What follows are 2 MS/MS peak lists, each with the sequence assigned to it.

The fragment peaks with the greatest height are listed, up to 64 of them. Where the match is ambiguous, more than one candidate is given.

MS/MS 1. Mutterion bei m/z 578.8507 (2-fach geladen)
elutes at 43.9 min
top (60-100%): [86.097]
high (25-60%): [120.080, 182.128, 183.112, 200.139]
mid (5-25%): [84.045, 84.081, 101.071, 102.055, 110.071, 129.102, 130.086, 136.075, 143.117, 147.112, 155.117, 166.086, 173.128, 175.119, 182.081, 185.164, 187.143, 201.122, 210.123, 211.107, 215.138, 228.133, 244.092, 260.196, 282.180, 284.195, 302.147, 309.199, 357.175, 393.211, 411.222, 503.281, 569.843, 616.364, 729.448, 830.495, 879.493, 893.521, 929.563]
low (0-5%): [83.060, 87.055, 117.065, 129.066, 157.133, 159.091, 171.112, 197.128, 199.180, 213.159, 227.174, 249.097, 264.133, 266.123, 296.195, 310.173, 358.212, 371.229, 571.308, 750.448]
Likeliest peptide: QVVTLLNELK [almost certain]
Matched intensity: 68%
Annotation:
147.112  y1
260.196  y2
503.281  y4
616.364  y5
729.448  y6
830.495  y7
929.563  y8
228.133  b2
129.102  y1-H2O
130.086  y1-NH3
371.229  y3-H2O
210.123  b2-H2O
211.107  b2-NH3
310.173  b3-NH3
411.222  b4-NH3
750.448  b7-H2O
879.493  b8-H2O
101.071  a1
200.139  a2
569.843  precursor-H2O^2
173.128  int. VT-CO
183.112  int. VT-H2O
187.143  int. TL-CO
197.128  int. TL-H2O
199.180  int. LL-CO
201.122  int. VT
215.138  int. TL
227.174  int. LL
244.092  int. NE
357.175  int. LNE
84.045  imm E-H2O
84.081  imm K-NH3
86.097  imm L/I
87.055  imm N
102.055  imm E

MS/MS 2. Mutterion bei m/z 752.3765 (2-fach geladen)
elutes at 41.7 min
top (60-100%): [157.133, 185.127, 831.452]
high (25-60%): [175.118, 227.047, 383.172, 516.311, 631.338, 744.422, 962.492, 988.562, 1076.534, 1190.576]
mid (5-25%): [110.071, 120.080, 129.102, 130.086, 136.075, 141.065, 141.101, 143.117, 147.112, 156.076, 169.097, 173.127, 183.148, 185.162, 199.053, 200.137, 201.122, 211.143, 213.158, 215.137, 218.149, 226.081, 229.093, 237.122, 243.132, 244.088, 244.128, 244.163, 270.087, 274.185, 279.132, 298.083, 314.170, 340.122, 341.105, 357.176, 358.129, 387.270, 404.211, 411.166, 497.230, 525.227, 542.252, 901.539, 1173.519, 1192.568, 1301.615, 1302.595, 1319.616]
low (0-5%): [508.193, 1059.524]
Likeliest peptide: ALENNMSLDEIVR [almost certain]
Matched intensity: 60%
Annotation:
175.118  y1
274.185  y2
387.270  y3
516.311  y4
631.338  y5
744.422  y6
831.452  y7
962.492  y8
1076.534  y9
1190.576  y10
1319.616  y11
185.127  b2
314.170  b3
542.252  b5
1301.615  y11-H2O
1302.595  y11-NH3
525.227  b5-NH3
157.133  a2
173.127  int. SL-CO
185.162  int. IV-CO
201.122  int. SL
213.158  int. IV
215.137  int. LE-CO
229.093  int. NN
243.132  int. LE
357.176  int. LEN

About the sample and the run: Sample conditions: material: liver. Proteins were proteolysed with trypsin. Tandem mass spectra were obtained by HCD.